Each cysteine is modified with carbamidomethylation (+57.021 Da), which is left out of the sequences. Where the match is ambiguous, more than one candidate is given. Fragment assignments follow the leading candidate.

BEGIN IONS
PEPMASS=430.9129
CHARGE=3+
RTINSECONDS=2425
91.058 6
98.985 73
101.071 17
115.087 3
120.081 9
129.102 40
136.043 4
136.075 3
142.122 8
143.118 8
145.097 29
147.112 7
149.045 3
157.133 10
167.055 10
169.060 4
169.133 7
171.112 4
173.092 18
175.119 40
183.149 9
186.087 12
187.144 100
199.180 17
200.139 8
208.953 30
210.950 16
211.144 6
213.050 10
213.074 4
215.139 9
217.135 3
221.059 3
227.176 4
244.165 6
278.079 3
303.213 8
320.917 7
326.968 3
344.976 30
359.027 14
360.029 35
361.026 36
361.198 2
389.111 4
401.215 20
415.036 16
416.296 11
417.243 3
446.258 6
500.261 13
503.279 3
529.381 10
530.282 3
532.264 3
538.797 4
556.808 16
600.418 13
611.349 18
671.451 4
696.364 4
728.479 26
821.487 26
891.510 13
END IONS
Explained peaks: {"a2": 187.144, "y1": 175.119, "y7": 728.479, "y8": 891.510, "y5": 600.418, "y3": 416.296, "y4": 529.381, "b2": 215.139, "y2": 303.213, "y3-NH3++": 200.139, "y8++": 446.258, "y10++": 538.797, "y6": 671.451, "y9++": 503.279, "y10-NH3++": 530.282}
Proposed sequence: TIANM(+31.99)GAALIKR
Est. probability: 0.90
Molecular formula: C54H99N17O17S
Bond coverage: 10 of 11
Protein: Vitellogenin domain-containing protein (DPMN_192633, A0A9D4BFA6)
Protein positions: 517-528
Protein's organism: Dreissena polymorpha
Observed mass: 1289.717 Da

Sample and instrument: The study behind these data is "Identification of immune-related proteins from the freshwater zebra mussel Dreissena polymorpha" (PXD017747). The sample analysed here came from Dreissena polymorpha. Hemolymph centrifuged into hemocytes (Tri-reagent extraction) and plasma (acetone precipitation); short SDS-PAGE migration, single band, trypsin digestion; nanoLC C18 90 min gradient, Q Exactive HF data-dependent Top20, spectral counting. The peptides come from proteins digested with trypsin. Instrument = Q Exactive HF.